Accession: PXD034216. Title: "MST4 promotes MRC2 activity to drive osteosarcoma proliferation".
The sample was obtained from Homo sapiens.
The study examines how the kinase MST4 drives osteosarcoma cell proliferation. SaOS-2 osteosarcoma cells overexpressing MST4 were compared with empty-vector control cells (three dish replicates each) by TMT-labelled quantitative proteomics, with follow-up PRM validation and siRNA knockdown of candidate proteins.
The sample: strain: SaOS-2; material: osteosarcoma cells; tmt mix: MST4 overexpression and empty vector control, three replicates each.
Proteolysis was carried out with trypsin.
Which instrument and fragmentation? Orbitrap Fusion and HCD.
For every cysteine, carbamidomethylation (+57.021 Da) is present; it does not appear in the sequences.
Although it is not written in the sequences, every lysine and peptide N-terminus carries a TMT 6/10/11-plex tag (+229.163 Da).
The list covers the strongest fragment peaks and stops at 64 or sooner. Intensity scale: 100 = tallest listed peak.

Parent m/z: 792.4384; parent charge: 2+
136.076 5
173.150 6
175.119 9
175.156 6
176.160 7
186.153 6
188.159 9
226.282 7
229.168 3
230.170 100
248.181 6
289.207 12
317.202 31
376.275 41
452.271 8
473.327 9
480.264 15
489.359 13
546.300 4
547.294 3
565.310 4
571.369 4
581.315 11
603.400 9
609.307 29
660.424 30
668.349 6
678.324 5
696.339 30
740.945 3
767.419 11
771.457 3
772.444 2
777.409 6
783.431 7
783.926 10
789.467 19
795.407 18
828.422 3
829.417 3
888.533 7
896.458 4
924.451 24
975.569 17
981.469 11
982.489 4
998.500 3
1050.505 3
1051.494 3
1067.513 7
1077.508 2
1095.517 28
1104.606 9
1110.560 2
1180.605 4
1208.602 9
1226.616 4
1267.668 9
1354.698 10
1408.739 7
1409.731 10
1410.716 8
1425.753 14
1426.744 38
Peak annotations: y1 +K = 376.275, y2 +I = 489.359, y3 +N = 603.400, y4 +G = 660.424, y5 +E = 789.467, y6 +V = 888.533, y7 +S = 975.569, y8 +E = 1104.606, y9 +Y = 1267.668, b1 +S = 317.202, b2 +Y = 480.264, b3 +E = 609.307, b4 +S = 696.339, b5 +V = 795.407, b6 +E = 924.451, b7 +G = 981.469, b8 +N = 1095.517, b9 +I = 1208.602, y5-H2O = 771.457, y5-NH3 = 772.444, b4-H2O = 678.324, b8-H2O = 1077.508, a1 = 289.207, a2 = 452.271, a3 = 581.315, a6 = 896.458, a8 = 1067.513, a9 = 1180.605, precursor-H2O++ = 783.431, precursor-NH3++ = 783.926, Imm-Y = 136.076, whole tag = 230.170
Call: SYESVEGNIK, probability 0.99
Modifications: only the fixed ones; Elemental formula: C64[13C]8H116N14[15N]2O23; Precursor mass error: +0.9 ppm; Intensity explained: 71%; Cleavages seen: 9 of 9; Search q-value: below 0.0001; From protein: Nuclear receptor corepressor 1 (NCOR1, O75376); Precursor neutral mass: 1582.862 Da; Order not shown by the fragments: none